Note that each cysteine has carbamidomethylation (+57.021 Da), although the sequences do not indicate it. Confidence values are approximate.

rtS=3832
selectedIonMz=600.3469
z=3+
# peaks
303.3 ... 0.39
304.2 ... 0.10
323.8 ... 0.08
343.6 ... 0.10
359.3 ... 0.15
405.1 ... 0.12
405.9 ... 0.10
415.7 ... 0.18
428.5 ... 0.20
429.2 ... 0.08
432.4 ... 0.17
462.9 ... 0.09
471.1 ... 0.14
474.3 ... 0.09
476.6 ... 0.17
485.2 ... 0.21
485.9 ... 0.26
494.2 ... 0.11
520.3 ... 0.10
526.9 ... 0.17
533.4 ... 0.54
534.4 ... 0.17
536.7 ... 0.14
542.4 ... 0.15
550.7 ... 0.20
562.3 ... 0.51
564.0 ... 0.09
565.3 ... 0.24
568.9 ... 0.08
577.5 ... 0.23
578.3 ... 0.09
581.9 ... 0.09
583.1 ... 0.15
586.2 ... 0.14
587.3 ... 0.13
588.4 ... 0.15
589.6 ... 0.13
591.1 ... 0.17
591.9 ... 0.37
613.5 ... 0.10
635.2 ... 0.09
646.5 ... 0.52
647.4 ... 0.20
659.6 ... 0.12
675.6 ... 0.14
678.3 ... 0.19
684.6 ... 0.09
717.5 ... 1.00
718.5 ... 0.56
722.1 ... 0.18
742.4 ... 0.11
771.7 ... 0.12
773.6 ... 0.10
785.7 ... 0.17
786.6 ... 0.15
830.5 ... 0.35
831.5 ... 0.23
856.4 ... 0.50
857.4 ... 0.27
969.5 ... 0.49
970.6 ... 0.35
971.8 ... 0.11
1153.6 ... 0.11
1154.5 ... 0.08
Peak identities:
m/z 303.3: y2 +KR
m/z 432.4: y3 +E
m/z 533.4: y4 +T
m/z 646.5: y5 +L
m/z 323.8: y5++
m/z 717.5: y6 +A
m/z 359.3: y6++
m/z 830.5: y7 +L
m/z 562.3: y14+++
m/z 613.5: b5
m/z 742.4: b6 +E
m/z 856.4: b7 +N
m/z 969.5: b8 +L
m/z 485.2: b8++
m/z 1153.6: b10 +LA
m/z 577.5: b10++
m/z 684.6: b12++ +LT
m/z 675.6: b12-H2O++
m/z 534.4: y4 isotope
m/z 647.4: y5 isotope
m/z 718.5: y6 isotope
m/z 831.5: y7 isotope
m/z 857.4: b7 isotope
m/z 970.6: b8 isotope
m/z 1154.5: b10 isotope
Suggested sequence: DRVELENLLALTEKR
Assignment confidence: 99%
Precursor error: +13.3 ppm; Share of listed intensity explained: 58%; Backbone bonds with an ion: 10 of 14; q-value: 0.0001

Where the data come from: Cells washed in phosphate buffer, sonicated, proteins precipitated with 2D Clean-Up kit, resuspended in urea buffer; label-free LC-MS/MS on Orbitrap Fusion. Sample conditions: organism: Azotobacter chroococcum; strain: NCIMB 8003; material: cells. The proteins had been digested by trypsin. MS/MS on Orbitrap Fusion, fragmentation by CID. Fragments were measured at unit resolution, so match them within 0.5 m/z.